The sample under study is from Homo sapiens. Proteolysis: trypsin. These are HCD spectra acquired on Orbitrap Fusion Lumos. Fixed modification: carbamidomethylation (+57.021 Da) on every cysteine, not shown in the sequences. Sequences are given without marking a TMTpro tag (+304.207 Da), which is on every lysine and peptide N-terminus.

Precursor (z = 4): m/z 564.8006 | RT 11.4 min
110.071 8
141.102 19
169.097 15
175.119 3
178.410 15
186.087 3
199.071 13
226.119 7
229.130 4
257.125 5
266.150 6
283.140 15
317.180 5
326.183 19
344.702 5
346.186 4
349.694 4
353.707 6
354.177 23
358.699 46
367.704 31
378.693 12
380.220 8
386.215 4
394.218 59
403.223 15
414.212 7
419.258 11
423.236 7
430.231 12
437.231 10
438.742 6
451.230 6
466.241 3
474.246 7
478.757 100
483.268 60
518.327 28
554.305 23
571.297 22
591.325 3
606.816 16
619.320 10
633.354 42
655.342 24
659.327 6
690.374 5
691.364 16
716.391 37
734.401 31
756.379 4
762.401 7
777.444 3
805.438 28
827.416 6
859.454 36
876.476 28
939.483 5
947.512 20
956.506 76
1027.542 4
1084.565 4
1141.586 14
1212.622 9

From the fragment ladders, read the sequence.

The precursor has m/z 564.8006 and charge 4+, which gives a neutral mass of 2255.173 Da.

From the C-terminus, the y series, with water plus one proton (19.018) as its origin:
y1 175.119: +156.101 = R
y? 386.215: +211.096 = possibly N + P
y? 483.268: +97.053 = P
y? 554.305: +71.037 = A
y? 691.364: +137.059 = H
y? 762.401: +71.037 = A
y? 859.454: +97.053 = P
y? 956.506: +97.052 = P
y? 1027.542: +71.036 = A
y? 1084.565: +57.023 = G
y? 1141.586: +57.021 = G
y? 1212.622: +71.036 = A
Subtract the last y ion from the whole peptide (MH+): 1043.56 = an unresolved gap

b-ion series, N-terminus onward, starting at 1.007 (a proton):
b? 419.258: +418.251 = maybe N, or G + G, after taking off the terminal +304.21
b? 518.327: +99.069 = V
b? 633.354: +115.027 = D
b? 734.401: +101.047 = T
b? 805.438: +71.037 = A
b? 876.476: +71.038 = A
b? 947.512: +71.036 = A

Given the precursor mass, the b ion at 947.512 and the y ion at 1212.622 break bonds that are 97.05 apart: P

Reading, N- to C-terminus: (418.251 Da)VDTAAAPAGGAPPAHAP(211.096 Da)R (unresolved stretches are given as masses).

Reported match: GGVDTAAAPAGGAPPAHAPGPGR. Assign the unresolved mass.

[TMTpro]-GG accounts for the 418.251 gap (calc. 418.250).
GPG accounts for the 211.096 gap (calc. 211.096).
The whole peptide comes to 2255.173 Da, against 2255.173 measured.

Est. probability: 0.99
Fragment assignments:
- 478.757: y10²⁺
- 956.506: y10
- 483.268: y5
- 633.354: b4
- 716.391: b5-H2O
- 859.454: y9
- 734.401: b5
- 518.327: b3
- 876.476: b7
- 805.438: b6
- 655.342: y15²⁺
- 354.177: internal PAGGA
- 554.305: y6
- 571.297: y13²⁺
- 947.512: b8
- 141.102: internal AP-CO
- 606.816: y14²⁺
- 691.364: y7
- 283.140: internal PAGG
- 169.097: internal AP
- 1141.586: y13
- 430.231: y9²⁺
- 419.258: b2
- 437.231: y15³⁺
- 1212.622: y14
- 110.071: imm. H
- 762.401: y8
- 226.119: internal PAG
- 474.246: internal PPAHA
- 451.230: internal PAGGAP
- 266.150: internal APP
- 939.483: y10-NH3
- 257.125: internal AGGA
- 346.186: y7²⁺
- 1084.565: y12
- 1027.542: y11
- 386.215: y4
- 777.444: a6
- 186.087: internal AGG
- 175.119: y1
- 466.241: y5-NH3